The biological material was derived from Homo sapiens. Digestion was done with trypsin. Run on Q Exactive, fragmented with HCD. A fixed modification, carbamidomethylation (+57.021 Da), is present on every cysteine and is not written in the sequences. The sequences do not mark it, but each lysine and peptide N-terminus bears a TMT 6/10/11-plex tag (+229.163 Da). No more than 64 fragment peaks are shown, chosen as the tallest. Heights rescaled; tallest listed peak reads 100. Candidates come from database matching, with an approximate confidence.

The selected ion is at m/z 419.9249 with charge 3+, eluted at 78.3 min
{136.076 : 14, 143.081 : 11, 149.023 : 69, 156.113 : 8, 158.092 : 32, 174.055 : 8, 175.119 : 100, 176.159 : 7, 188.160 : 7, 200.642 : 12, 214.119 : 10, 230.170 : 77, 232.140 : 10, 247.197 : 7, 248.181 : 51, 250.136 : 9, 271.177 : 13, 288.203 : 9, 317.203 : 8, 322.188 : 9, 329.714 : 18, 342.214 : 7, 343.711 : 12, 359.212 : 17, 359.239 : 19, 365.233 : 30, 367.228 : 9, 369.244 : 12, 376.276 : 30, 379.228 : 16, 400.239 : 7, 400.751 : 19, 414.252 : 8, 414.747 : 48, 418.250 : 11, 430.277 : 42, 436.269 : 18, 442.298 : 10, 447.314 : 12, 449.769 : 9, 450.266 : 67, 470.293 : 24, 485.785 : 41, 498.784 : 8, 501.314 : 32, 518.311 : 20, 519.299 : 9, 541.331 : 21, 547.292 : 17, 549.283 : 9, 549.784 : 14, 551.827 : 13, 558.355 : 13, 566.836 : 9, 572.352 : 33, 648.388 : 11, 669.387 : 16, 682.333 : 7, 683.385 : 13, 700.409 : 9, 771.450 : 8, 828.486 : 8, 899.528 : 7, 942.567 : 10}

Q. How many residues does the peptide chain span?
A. Number of residues: 10.

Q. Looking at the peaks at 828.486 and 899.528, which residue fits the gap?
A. The match is alanine (A): gap 71.042, residue mass 71.037.

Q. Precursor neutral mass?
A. 1256.753 Da; that is (m/z − 1.00728) times 3.

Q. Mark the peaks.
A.
175.119	y1 +R
288.203	y2 +L
359.239	y3 +A
430.277	y4 +A
501.314	y5 +A
572.352	y6 +A
700.409	y7 +Q
771.450	y8 +A
558.355	b3 +RTA
343.711	b4 2+ +Q
379.228	b5 2+ +A
828.486	b6 +A
414.747	b6 2+
899.528	b7 +A
450.266	b7 2+
485.785	b8 2+ +A
158.092	y1-NH3
271.177	y2-NH3
342.214	y3-NH3
683.385	y7-NH3
470.293	b2-NH3
541.331	b3-NH3
669.387	b4-NH3
414.252	p-NH3 3+
143.081	int. AA
214.119	int. AAA
230.170	tag ion

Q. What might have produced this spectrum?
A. RTAQAAAALR
Match confidence: 0.99

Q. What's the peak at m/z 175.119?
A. The m/z 175.119 peak is y1, meaning the last residue (R), charge 1+.